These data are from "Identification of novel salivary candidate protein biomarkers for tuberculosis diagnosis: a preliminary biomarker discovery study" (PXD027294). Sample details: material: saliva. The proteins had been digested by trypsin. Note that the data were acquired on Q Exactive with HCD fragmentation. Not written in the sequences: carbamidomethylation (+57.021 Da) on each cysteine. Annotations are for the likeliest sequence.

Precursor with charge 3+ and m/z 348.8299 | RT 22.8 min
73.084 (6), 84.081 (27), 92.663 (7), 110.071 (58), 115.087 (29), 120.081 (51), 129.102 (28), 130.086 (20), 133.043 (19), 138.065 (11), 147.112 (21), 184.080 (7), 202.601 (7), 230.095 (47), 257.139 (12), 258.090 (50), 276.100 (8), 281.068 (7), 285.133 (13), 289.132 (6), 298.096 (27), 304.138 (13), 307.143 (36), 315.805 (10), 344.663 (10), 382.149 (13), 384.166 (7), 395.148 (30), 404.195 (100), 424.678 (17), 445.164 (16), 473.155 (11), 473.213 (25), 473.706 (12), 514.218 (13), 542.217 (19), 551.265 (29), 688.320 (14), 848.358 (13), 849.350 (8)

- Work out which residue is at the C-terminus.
  Lysine (K).

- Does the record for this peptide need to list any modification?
  No reportable modification.

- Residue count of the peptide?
  It has 8 residues.

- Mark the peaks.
  y1 at 147.112; y2 at 307.143; y3 at 404.195; y3²⁺ at 202.601; y4 at 551.265; y5 at 688.320; y5²⁺ at 344.663; y6 at 848.358; y6²⁺ at 424.678; y7³⁺ at 315.805; y1-H2O at 129.102; y1-NH3 at 130.086; y2-H2O at 289.132; internal-PC-CO at 230.095; internal-HF-CO at 257.139; internal-PC at 258.090; internal-HF at 285.133; internal-CH at 298.096; internal-PCH at 395.148; internal-CHF at 445.164; internal-PCHF at 542.217; imm. K-NH3 at 84.081; imm. H at 110.071; imm. F at 120.081; imm. C(cam) at 133.043

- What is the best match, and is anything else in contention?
  1. VPCHFPCK (very high, 99%)